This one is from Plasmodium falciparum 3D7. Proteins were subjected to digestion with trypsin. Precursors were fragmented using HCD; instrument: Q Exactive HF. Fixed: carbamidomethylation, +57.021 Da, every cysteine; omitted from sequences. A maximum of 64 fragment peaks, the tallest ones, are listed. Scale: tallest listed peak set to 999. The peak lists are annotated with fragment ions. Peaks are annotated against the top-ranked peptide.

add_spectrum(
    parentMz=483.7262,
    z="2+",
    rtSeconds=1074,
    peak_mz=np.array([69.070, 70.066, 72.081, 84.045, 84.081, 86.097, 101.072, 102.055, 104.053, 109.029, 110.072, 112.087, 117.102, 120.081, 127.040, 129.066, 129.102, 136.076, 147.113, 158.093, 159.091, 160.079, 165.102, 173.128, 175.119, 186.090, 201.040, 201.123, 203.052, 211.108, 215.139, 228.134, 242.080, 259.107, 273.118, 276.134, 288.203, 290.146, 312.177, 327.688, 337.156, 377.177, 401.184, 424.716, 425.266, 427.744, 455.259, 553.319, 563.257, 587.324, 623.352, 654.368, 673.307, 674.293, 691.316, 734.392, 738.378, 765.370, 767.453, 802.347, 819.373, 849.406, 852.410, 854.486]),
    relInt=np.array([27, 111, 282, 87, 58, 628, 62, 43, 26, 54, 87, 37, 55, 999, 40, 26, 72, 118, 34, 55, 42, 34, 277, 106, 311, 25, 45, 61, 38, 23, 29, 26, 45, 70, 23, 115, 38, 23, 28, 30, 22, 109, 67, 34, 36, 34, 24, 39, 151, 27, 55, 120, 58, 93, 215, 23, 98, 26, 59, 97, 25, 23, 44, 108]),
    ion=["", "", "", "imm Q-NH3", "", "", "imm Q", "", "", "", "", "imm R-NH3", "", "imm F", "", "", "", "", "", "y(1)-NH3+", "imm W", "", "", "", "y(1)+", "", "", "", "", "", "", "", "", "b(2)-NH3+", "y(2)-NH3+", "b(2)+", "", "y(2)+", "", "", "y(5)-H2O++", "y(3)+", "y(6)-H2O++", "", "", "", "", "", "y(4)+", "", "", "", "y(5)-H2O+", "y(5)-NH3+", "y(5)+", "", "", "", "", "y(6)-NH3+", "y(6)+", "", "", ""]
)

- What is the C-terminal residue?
  R, arginine.

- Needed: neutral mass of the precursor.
  Take the m/z, subtract 1.00728, multiply what remains by 2, and you get 965.438 Da.

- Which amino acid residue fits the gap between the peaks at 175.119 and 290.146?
  The distance between the peaks is 115.027, which fits the residue mass of aspartate (D), 115.027.

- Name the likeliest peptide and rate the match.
  FQQWSDR, confident

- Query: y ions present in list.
  y1, y2, y3, y4, y5 and y6.

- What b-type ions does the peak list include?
  b2.

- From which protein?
  Uncharacterized protein (PF3D7_0520800, A0A5K1K8L5), residues 194 to 200.